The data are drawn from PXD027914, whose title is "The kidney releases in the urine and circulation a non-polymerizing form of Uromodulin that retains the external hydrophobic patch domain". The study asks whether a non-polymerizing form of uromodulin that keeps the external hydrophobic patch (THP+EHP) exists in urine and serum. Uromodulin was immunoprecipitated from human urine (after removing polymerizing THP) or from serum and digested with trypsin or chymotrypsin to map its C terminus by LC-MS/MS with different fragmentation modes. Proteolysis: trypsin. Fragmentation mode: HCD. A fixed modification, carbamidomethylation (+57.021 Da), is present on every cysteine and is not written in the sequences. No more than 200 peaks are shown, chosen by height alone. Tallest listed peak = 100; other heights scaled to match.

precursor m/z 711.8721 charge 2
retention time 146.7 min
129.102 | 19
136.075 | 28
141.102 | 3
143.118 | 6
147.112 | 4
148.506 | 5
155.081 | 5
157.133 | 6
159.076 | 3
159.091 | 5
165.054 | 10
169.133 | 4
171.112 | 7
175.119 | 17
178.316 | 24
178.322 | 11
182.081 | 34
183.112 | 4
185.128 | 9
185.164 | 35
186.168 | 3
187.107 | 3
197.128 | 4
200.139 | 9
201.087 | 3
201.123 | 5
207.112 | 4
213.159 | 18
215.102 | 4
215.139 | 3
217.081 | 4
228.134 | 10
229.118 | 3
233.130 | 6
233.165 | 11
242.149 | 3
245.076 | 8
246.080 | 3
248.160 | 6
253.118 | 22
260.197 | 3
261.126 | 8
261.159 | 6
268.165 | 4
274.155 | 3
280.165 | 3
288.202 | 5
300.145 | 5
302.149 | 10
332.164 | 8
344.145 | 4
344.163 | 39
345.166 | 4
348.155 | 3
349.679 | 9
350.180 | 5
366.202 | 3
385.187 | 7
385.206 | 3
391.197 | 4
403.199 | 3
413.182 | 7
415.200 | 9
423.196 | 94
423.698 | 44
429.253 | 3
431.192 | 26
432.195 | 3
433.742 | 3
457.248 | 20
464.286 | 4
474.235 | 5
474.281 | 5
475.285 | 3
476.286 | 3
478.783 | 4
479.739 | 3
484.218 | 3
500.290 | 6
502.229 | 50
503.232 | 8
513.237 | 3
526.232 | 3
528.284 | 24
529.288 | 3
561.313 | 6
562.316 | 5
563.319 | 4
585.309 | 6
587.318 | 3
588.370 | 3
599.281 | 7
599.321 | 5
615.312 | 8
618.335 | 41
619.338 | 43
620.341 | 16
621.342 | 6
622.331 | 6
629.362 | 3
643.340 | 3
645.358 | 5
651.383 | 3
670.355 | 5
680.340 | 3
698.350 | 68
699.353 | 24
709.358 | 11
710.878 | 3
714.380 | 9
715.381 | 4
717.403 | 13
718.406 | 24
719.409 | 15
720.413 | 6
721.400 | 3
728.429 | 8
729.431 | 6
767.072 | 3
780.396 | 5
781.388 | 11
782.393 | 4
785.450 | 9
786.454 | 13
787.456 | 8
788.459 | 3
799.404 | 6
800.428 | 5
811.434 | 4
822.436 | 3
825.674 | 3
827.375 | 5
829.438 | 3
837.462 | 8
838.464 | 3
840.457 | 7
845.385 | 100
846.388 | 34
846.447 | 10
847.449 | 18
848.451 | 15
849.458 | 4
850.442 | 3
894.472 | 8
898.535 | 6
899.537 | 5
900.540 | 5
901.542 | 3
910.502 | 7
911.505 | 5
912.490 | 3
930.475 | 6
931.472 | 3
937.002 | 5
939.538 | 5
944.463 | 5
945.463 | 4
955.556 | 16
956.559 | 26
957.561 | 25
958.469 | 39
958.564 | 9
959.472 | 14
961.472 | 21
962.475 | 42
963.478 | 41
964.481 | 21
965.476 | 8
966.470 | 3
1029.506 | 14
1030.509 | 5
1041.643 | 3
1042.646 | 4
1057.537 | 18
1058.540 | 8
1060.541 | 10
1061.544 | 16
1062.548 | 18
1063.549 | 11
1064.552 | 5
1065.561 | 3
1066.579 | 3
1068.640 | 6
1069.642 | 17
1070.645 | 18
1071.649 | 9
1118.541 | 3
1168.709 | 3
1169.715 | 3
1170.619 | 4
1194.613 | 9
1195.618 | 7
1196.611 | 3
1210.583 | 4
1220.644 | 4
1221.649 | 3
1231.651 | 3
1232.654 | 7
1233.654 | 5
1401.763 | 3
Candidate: LVPGFEAPVM[+15.9949]LAY - 80%
Neutral mass: 1421.730 Da
Ion assignments:
182.081 y(1) +Y
253.118 y(2) +A
366.202 y(3) +L
513.237 y(4) +M[+15.9949]
709.358 y(6) +PV
780.396 y(7) +A
1210.583 y(11)
213.159 b(2) +LV
643.340 b(6)
714.380 b(7) +A
811.434 b(8) +P
910.502 b(9) +V
1057.537 b(10) +M[+15.9949]
1170.619 b(11) +L
645.358 y(6)-CH4SO
185.164 a(2)
136.075 Y immonium
186.168 a(2) 13C
715.381 b(7) 13C
911.505 b(9) 13C
1058.540 b(10) 13C